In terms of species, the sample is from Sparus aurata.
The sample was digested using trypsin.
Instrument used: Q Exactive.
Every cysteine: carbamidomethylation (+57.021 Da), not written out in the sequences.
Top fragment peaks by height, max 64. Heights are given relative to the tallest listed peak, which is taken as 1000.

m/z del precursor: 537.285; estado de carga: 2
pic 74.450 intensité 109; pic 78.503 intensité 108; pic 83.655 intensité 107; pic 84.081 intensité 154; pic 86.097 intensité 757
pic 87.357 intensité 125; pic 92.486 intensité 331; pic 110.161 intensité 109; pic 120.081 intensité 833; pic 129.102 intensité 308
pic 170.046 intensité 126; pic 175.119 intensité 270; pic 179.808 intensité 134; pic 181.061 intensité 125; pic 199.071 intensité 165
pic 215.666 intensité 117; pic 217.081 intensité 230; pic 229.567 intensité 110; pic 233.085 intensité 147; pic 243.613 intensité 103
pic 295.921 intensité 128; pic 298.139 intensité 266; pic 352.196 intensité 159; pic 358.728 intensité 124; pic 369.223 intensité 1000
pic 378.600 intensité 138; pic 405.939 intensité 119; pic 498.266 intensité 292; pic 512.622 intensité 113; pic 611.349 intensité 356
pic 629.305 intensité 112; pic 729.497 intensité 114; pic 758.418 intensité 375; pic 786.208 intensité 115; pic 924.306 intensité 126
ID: ESVFLEPPR
Confidence in the match: 99%
Not ruled out: none
Elemental formula: C49H76N12O15
Matched intensity: 59%
Backbone bonds with an ion: 6 of 8
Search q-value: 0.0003
Protein: UDP-glucuronosyltransferase (UGT1A1, A0A671XNX3)
Species: Sparus aurata
Measured neutral mass: 1072.555 Da
Ions assigned: 175.12 -> y1 +R, 369.22 -> y3 +PP, 498.27 -> y4 +E, 611.35 -> y5 +L, 758.42 -> y6 +F, 217.08 -> b2 +ES, 352.20 -> y3-17, 199.07 -> b2-18, 298.14 -> b3-18, 86.10 -> Imm-L/I, 120.08 -> Imm-F